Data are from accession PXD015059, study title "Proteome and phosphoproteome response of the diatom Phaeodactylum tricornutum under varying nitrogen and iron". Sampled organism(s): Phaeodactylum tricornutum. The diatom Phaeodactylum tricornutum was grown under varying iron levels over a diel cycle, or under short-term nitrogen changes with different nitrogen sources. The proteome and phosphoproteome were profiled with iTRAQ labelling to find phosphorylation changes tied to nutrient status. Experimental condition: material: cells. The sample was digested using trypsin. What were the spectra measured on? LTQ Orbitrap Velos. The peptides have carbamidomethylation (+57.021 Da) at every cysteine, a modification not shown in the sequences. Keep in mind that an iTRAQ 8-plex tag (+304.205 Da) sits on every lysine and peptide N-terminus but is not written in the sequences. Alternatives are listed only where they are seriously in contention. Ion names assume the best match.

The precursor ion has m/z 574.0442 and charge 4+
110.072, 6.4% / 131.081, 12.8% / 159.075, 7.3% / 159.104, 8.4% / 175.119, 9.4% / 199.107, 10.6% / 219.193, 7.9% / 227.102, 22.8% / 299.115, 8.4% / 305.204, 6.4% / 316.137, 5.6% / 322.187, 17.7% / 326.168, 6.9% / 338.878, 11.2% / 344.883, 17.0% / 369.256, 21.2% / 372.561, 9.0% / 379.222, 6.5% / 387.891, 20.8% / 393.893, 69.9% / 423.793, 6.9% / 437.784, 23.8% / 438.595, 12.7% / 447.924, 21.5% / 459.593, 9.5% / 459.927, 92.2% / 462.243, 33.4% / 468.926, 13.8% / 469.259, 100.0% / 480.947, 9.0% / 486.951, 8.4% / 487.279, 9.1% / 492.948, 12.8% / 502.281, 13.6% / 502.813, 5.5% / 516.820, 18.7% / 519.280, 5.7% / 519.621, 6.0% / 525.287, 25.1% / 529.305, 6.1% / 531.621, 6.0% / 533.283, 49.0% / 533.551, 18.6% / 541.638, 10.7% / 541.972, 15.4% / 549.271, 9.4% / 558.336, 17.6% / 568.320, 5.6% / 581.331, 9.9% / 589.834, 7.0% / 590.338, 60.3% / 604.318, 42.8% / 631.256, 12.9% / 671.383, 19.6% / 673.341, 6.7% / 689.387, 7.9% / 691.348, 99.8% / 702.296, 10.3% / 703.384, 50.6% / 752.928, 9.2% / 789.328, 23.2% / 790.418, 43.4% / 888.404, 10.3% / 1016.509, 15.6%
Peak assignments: y1 = 175.12, y2 = 322.19, y5 = 631.26, y5^2 = 316.14, y6 = 702.30, y7 = 789.33, y8 = 888.40, b1^2 = 369.26, b2^2 = 437.78, b4^2 = 516.82, b4^3 = 344.88, b5^2 = 590.34, b5^3 = 393.89, b7^2 = 703.38, b7^3 = 469.26, b8^2 = 752.93, b8^3 = 502.28, y4-98 = 462.24, y5-98 = 533.28, y6-98 = 604.32, y7-98 = 691.35, y8-98 = 790.42, y10-98 = 1016.51, b5-18^2 = 581.33, int(GT-28) = 131.08, int(GT) = 159.08, int(PE-28) = 199.11, int(PE) = 227.10, int(PEV) = 326.17, immonium H = 110.07
Peptide: KHGTM[Oxidation]PEVSAAAS[Phospho]FR - very high
Mods: oxidation on M5 and phosphorylation on S13
Mass error: -3.1 ppm
Matched intensity: 65%
Backbone bonds with an ion: 10 of 14
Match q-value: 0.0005
Species: Phaeodactylum tricornutum
Observed mass: 2292.148 Da
Order not fixed by the main ion series: G3-T4, P6-E7, A11-S13